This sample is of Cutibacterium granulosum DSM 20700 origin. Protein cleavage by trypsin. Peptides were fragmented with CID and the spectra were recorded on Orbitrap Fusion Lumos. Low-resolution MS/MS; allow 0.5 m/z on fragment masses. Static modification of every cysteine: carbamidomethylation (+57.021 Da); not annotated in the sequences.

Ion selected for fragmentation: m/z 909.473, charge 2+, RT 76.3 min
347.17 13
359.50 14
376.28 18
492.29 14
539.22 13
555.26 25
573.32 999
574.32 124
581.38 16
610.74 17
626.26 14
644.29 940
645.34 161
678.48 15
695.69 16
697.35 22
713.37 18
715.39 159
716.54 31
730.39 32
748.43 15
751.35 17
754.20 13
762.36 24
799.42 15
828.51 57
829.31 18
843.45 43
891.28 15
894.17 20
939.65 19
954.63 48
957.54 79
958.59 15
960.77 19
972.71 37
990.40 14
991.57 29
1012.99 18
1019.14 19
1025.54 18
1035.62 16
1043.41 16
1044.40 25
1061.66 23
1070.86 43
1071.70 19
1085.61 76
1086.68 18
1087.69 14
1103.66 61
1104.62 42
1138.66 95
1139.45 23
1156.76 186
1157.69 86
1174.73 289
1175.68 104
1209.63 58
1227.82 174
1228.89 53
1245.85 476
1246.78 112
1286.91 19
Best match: TTTIMSILELAAPEDGR
Confidence: fairly high
Matched intensity: 84% | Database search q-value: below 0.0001
Identified fragments:
y5	573.32
y6	644.29
b12	1245.85
b11	1174.73
b11-18	1156.76
b12-18	1227.82
y6 13C	645.34
y7	715.39
y5 13C	574.32
b12 13C	1246.78
b11 13C	1175.68
b11-18 13C	1157.69
y9	957.54
b10-18	1085.61
b10	1103.66
y8	828.51
b12-18 13C	1228.89
b8-18	843.45
b10 13C	1104.62
b9-18	972.71
b7-18	730.39
y7 13C	716.54
y5-18	555.26
y7-18	697.35
b10-18 13C	1086.68
y8 13C	829.31
y9 13C	958.59